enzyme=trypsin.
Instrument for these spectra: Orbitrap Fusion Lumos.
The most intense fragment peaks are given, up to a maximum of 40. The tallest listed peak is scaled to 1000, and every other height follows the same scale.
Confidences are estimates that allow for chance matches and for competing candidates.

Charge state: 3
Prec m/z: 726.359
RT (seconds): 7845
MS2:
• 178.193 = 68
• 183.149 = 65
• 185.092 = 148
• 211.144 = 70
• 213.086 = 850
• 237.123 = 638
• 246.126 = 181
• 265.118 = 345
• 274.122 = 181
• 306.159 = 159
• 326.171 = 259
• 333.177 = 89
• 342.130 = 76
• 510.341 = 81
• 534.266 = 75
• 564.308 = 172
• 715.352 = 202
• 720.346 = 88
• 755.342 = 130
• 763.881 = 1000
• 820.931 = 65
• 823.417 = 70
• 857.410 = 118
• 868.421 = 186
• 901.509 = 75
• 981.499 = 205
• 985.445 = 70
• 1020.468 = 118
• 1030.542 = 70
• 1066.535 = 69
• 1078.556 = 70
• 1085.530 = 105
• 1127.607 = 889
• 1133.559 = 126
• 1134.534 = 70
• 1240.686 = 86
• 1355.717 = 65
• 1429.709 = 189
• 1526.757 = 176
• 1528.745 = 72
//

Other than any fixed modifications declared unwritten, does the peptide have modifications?
Yes. The peptide carries the following: carbamidomethylation on C4.

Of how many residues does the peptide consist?
Number of residues: 17.

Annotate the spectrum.
internal LP-CO	183.149
internal LP	211.144
a2	237.123
internal IC(cam)-CO	246.126
b2	265.118
internal IC(cam)	274.122
y2	306.159
y4	534.266
y11²⁺	715.352
y5	720.346
y12²⁺	763.881
y6	857.410
y7	1020.468
y8	1133.559
y11	1429.709
y12	1526.757

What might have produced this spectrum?
TYIC(cam)LPPAQLYHWVEMR
Chance of being right: 99%

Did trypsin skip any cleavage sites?
There are none.

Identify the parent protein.
Optic atrophy 3 protein (OPA3, Q9H6K4), residues 39 to 55.

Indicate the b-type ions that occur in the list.
b2.

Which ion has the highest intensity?
The signal at m/z 763.881 corresponds to y12²⁺, namely the last 12 residues (PPAQLYHWVEMR), charge 2+.